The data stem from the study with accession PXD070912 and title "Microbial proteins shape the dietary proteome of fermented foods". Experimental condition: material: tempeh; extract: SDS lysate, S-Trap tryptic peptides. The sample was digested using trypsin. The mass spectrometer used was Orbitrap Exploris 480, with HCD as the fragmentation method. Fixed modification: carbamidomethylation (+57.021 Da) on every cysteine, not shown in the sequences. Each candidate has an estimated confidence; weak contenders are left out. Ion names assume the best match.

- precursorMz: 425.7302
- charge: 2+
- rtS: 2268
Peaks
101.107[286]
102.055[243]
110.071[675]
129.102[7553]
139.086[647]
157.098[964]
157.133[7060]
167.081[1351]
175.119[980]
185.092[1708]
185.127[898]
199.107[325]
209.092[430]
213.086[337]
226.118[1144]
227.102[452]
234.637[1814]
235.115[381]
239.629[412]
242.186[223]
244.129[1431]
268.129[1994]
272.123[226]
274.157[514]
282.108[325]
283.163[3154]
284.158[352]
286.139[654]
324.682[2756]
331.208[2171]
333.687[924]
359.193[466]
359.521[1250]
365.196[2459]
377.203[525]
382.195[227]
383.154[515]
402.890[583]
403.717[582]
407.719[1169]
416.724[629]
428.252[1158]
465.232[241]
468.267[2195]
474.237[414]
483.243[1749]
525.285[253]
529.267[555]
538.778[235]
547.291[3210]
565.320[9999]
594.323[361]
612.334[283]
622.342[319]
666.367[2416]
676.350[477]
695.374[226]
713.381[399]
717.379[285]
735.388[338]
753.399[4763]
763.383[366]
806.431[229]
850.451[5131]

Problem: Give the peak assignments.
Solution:
ion	m/z
y1	175.119
y3	331.208
y4	468.267
y4 2+	234.637
y5	565.320
y5 2+	283.163
y6	666.367
y6 2+	333.687
y7	753.399
y7 2+	377.203
b2	185.092
b3	286.139
y6-H2O 2+	324.682
y7-H2O	735.388
b2-H2O	167.081
b3-H2O	268.129
a2	157.098
parent-H2O 2+	416.724
parent	850.451
int TP	199.107
immonium H	110.071

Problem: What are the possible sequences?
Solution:
1. PSTPHGVR (0.99)

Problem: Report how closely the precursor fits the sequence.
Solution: A theoretical m/z of 425.7301 puts the error at +0.2 ppm.

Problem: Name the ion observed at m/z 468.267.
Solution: mz=468.267; ion=y4; description=the last 4 residues (HGVR), charge 1+